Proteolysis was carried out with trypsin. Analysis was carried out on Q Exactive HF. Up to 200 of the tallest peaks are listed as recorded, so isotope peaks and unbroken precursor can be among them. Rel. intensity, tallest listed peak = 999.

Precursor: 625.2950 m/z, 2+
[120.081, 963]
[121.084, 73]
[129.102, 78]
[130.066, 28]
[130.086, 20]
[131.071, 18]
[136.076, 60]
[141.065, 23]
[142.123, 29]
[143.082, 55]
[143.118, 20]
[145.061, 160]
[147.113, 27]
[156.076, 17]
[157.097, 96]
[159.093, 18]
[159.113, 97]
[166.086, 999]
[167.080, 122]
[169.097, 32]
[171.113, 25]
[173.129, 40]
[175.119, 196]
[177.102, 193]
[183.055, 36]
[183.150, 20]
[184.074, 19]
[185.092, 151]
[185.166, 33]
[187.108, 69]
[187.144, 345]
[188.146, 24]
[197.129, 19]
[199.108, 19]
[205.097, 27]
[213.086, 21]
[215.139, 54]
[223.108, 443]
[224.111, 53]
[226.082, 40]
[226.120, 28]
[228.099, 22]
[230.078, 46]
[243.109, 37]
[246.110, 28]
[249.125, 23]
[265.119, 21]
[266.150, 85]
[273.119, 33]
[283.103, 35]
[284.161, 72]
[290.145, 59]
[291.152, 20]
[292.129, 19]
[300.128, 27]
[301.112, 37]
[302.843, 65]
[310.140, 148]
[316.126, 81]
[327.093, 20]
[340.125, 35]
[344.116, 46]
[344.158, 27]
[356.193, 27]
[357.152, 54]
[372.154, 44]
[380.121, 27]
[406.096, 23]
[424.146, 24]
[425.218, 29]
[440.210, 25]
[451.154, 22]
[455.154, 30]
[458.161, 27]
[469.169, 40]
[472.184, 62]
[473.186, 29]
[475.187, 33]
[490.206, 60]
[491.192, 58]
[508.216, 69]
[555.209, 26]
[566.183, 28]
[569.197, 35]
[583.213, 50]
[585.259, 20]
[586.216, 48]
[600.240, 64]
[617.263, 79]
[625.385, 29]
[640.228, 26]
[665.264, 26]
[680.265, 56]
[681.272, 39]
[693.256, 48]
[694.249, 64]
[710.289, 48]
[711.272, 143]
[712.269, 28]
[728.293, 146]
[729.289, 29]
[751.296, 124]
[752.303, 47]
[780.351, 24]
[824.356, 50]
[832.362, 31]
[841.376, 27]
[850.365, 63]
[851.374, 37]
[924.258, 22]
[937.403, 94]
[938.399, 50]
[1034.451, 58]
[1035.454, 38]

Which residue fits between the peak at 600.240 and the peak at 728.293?
A residue mass of 128.059, that of glutamine (Q), matches the observed gap of 128.053.

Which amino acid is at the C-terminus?
Phenylalanine, written F.

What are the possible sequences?
AANDGGNQIVSGF
Certainty: 99%

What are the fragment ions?
* 166.086 = y1
* 223.108 = y2
* 310.140 = y3
* 143.082 = b2
* 372.154 = b4
* 600.240 = b7
* 728.293 = b8
* 841.376 = b9
* 205.097 = y2-H2O
* 292.129 = y3-H2O
* 469.169 = b6-NH3
* 583.213 = b7-NH3
* 710.289 = b8-H2O
* 711.272 = b8-NH3
* 824.356 = b9-NH3
* 344.158 = a4
* 145.061 = int(SG)
* 159.113 = int(VS-CO)
* 169.097 = int(VS-H2O)
* 187.108 = int(VS)
* 230.078 = int(ND)
* 243.109 = int(NQ)
* 300.128 = int(GNQ)
* 301.112 = int(AND)
* 356.193 = int(NQI)
* 357.152 = int(GGNQ)
* 120.081 = Imm-F
* 121.084 = Imm-F 13C
* 224.111 = y2 13C
* 729.289 = b8 13C

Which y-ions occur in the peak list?
y1, y2 and y3.